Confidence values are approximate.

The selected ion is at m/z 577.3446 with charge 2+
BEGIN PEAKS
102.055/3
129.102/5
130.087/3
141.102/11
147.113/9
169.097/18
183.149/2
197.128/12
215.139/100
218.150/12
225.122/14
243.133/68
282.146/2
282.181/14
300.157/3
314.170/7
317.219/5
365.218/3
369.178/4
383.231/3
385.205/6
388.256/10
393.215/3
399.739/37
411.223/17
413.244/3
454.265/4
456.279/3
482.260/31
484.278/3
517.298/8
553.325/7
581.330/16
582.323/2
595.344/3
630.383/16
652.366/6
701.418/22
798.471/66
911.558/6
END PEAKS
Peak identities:
147.113,y(1) +K
218.150,y(2) +A
317.219,y(3) +V
388.256,y(4) +A
517.298,y(5) +E
630.383,y(6) +L
701.418,y(7) +A
798.471,y(8) +P
399.739,y(8) 2+
911.558,y(9) +L
456.279,y(9) 2+
243.133,b(2) +EL
129.102,y(1)-H2O
130.087,y(1)-NH3
225.122,b(2)-H2O
102.055,a(1)
215.139,a(2)
141.102,int PA-CO
169.097,int PA
282.146,int EAV-H2O
282.181,int LPA
300.157,int EAV
314.170,int ALE
385.205,int ALEA
411.223,int PALE
482.260,int PALEA
581.330,int PALEAV
Interpretation: ELLPALEAVAK
ID confidence: 99%
Mods: none | Chemical formula: C53H92N12O16 | Theoretical neutral mass: 1152.6754 Da | Mass error: -0.7 ppm | Matched intensity: 90% | Backbone bonds with an ion: 9 of 10 | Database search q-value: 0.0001 | Order not shown by the fragments: E1-L2

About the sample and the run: The study covers Vibrio anguillarum and Elsinorevirus NO16. Sample conditions: material: SDS-PAGE gel band (60 kDa) of purified phage preparation; extract: in-gel trypsin digestion. The digestion used trypsin. These are HCD spectra acquired on Orbitrap Exploris 240.